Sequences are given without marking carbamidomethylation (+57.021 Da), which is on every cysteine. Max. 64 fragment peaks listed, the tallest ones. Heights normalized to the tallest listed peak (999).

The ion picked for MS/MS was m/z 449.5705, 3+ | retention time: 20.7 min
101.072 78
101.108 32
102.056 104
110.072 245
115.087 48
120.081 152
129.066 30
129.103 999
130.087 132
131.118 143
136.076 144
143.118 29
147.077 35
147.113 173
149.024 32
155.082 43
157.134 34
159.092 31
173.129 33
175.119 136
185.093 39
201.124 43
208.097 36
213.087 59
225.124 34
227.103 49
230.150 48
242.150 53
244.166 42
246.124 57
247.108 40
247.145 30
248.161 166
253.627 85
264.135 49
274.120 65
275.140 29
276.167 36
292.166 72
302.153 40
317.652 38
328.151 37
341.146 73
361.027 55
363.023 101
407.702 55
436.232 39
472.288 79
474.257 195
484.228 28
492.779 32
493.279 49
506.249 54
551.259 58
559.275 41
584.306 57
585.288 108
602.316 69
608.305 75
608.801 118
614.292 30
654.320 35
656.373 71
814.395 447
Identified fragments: {"147.113": "y(1) +K", "248.161": "y(2) +T", "474.257": "y(4) +PE", "602.316": "y(5) +Q", "814.395": "y(7) +PD", "407.702": "y(7)++", "242.150": "b(2) +IQ", "129.103": "y(1)-H2O", "130.087": "y(1)-NH3", "230.150": "y(2)-H2O", "584.306": "y(5)-H2O", "585.288": "y(5)-NH3", "608.305": "y(10)-H2O++", "608.801": "y(10)-NH3++", "225.124": "b(2)-NH3", "328.151": "int PET", "341.146": "int PDQ", "101.072": "immonium Q", "101.108": "immonium K", "102.056": "immonium E", "136.076": "immonium Y"}
Potential peptides:
1. IQYKPDQPETK | 0.99
Modifications: none
Explained intensity: 56%
Cleavages seen: 6 of 10
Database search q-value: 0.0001
Protein: Far upstream element (FUSE) binding protein 1 (FUBP1, A0A671VBB2)
Location: 85-95
Protein's organism: Sparus aurata
Neutral mass: 1345.690 Da

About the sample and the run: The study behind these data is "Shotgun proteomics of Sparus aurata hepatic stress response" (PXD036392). Source organism: Sparus aurata. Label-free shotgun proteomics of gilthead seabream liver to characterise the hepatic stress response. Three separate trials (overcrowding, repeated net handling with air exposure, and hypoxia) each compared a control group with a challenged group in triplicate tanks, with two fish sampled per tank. The sample: material: liver; trial: net handling; time: 45 days. Enzyme used for proteolysis: trypsin. Acquired on Q Exactive.